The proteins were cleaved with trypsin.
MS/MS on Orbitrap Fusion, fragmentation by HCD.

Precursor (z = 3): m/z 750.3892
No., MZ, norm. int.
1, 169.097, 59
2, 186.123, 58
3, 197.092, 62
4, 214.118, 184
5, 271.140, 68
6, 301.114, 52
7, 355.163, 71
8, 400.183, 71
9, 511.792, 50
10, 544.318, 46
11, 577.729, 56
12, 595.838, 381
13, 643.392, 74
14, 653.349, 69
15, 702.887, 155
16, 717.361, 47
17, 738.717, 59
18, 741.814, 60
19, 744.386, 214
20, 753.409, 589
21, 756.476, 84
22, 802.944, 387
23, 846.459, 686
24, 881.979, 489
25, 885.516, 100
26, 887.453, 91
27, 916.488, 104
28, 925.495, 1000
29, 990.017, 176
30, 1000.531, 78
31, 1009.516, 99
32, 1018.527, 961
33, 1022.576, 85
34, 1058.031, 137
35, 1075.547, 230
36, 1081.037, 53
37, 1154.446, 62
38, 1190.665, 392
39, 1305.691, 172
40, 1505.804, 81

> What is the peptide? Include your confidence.
#1 VNGESASVTVDPAHEIVQIQR (0.99)

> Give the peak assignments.
| m/z | ion |
|---|---|
| 169.097 | internal PA |
| 186.123 | a2 |
| 197.092 | b2-NH3 |
| 214.118 | b2 |
| 271.140 | b3 |
| 301.114 | internal NGE |
| 400.183 | b4 |
| 511.792 | y8(2+) |
| 544.318 | y4 |
| 595.838 | y10(2+) |
| 643.392 | y5 |
| 653.349 | y11(2+) |
| 702.887 | y12(2+) |
| 744.386 | prec-H2O(3+) |
| 753.409 | y13(2+) |
| 756.476 | y6 |
| 802.944 | y14(2+) |
| 846.459 | y15(2+) |
| 881.979 | y16(2+) |
| 885.516 | y7 |
| 916.488 | y17-H2O(2+) |
| 925.495 | y17(2+) |
| 990.017 | y18(2+) |
| 1009.516 | y19-H2O(2+) |
| 1018.527 | y19(2+) |
| 1022.576 | y8 |
| 1075.547 | y20(2+) |
| 1190.665 | y10 |
| 1305.691 | y11 |
| 1505.804 | y13 |

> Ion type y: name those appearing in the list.
y4, y5, y6, y7, y8, y10, y11, y12, y13, y14, y15, y16, y17, y18, y19 and y20.

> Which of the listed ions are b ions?
b2, b3 and b4.

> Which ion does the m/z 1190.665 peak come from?
Peak m/z 1190.665 -> y10: the last 10 residues (PAHEIVQIQR), charge 1+.

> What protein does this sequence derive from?
Aminopeptidase (pepN, A0A0D8FXE1), residues 62 to 82.